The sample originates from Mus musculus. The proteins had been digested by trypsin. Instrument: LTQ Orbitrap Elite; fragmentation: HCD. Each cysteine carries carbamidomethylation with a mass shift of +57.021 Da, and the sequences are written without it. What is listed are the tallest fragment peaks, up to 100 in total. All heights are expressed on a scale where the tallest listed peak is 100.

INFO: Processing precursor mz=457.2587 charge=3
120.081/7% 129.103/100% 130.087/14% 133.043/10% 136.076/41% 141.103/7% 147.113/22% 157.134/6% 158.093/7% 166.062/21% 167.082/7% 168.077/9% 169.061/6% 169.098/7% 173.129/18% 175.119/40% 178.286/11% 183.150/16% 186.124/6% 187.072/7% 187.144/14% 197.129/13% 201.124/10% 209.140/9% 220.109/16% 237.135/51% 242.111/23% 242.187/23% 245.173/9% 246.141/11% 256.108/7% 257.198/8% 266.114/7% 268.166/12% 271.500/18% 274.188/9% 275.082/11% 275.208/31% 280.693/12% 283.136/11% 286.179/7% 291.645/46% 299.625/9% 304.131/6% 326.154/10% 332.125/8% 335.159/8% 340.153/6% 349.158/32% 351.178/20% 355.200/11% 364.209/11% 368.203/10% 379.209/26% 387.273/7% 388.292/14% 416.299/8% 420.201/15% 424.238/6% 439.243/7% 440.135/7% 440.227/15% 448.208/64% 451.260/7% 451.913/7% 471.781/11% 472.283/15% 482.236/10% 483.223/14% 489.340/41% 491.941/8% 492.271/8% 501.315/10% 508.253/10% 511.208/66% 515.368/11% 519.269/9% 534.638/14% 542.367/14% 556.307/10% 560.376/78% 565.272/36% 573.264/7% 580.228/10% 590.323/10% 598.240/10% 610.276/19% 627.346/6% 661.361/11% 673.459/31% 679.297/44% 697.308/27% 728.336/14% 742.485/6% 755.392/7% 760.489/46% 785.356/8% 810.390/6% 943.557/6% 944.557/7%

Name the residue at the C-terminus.
K, lysine.

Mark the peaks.
y1 +K = 147.113 | y2 +K = 275.208 | y3 +L = 388.292 | y4 +T = 489.340 | y4(2+) = 245.173 | y5 +A = 560.376 | y5(2+) = 280.693 | y6 +L = 673.459 | y7 +S = 760.489 | y11(3+) = 424.238 | b2 +VH = 237.135 | b3 +N = 351.178 | b4 +C = 511.208 | b4(2+) = 256.108 | b5 +V = 610.276 | b6 +S = 697.308 | b6(2+) = 349.158 | b7 +L = 810.390 | y1-18 = 129.103 | y1-17 = 130.087 | y2-18 = 257.198 | y5-18 = 542.367 | y7-18 = 742.485 | b6-18 = 679.297 | b6-18(2+) = 340.153 | a2 = 209.140 | prec-18(3+) = 451.260 | internal-LAT-18 = 268.166 | internal-LAT = 286.179 | immonium C(cam) = 133.043

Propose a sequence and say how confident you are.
{"VHNCVSLATLKK": 0.99}